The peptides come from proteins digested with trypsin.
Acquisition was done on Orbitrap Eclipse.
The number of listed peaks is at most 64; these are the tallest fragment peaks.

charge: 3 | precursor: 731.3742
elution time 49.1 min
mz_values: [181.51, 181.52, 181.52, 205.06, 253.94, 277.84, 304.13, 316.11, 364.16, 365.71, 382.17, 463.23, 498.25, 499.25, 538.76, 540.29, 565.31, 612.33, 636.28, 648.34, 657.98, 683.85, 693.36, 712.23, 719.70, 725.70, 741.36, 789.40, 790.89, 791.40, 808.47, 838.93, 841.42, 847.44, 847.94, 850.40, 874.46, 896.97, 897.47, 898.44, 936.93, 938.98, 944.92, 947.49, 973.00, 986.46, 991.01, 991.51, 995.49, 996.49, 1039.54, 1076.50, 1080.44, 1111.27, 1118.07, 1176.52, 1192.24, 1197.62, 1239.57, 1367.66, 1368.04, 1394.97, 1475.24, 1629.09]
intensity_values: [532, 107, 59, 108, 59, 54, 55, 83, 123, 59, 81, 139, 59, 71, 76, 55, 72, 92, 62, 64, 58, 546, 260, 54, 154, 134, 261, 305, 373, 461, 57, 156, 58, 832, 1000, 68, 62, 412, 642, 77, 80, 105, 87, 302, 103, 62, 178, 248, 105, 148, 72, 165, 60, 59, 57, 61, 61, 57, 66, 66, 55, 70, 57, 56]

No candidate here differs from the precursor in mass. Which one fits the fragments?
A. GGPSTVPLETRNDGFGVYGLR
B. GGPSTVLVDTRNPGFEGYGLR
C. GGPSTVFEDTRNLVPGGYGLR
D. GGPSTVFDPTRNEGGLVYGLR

GGPSTVLVDTRNPGFEGYGLR (B). Per candidate, the matched b and y ions number 6 for A, 16 for B, 7 for C and 6 for D.

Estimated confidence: firm
Explained peaks:
382.17,b5-H2O
498.25,y9++
499.25,b6
565.31,y5
612.33,b7
683.85,y12++
693.36,y19+++
725.70,precursor-NH3+++
741.36,y13++
790.89,y14++
791.40,y14++ isotope
841.42,y7
847.44,y15++
847.94,y15++ isotope
896.97,y16++
897.47,y16++ isotope
898.44,y8
938.98,y17-NH3++
947.49,y17++
991.01,y18++
991.51,y18++ isotope
995.49,y9
1039.54,y19++
1197.62,b12